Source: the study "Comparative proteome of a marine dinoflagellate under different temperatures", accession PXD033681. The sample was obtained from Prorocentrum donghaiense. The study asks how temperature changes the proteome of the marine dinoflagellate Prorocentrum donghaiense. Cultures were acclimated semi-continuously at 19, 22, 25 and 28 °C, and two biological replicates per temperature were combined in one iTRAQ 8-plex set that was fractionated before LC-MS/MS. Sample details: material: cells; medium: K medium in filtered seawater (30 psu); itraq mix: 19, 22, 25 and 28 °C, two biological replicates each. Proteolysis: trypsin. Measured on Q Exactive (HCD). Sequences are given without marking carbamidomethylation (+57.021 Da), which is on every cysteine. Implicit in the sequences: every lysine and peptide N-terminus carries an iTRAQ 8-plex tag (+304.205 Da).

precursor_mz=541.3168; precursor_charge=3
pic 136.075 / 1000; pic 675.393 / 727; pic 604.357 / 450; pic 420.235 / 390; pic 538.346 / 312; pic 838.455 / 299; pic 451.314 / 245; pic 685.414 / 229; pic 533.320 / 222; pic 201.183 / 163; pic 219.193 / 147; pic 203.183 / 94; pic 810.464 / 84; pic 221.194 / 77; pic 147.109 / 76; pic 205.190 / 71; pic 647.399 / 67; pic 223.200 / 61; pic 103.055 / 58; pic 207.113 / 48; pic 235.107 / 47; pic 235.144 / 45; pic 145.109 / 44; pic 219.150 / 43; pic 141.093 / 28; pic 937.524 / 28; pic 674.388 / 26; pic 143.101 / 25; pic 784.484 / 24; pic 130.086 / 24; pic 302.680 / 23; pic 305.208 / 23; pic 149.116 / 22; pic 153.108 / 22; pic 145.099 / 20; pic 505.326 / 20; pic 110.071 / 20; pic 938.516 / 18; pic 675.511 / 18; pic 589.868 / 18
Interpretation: DIAAYVFSK (near certain)
Mods: only the fixed ones
Formula: C62[13C]14H120N16[15N]2O20
Precursor error: -3.1 ppm
Bonds covered: 8 of 8
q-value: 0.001
Protein: Uncharacterized protein (PCOR1329_LOCUS30025, A0ABN9SJ47)
Residues: 163-171
Observed mass: 1620.929 Da
Residues whose order the peaks leave open: none
Fragment matches:
136.075,imm Y
207.113,AY-CO internal
235.107,AY internal
305.208,whole tag
420.235,b1
451.314,y1
505.326,a2
533.320,b2
538.346,y2
604.357,b3
647.399,a4
675.393,b4
685.414,y3
784.484,y4
810.464,a5
838.455,b5
937.524,b6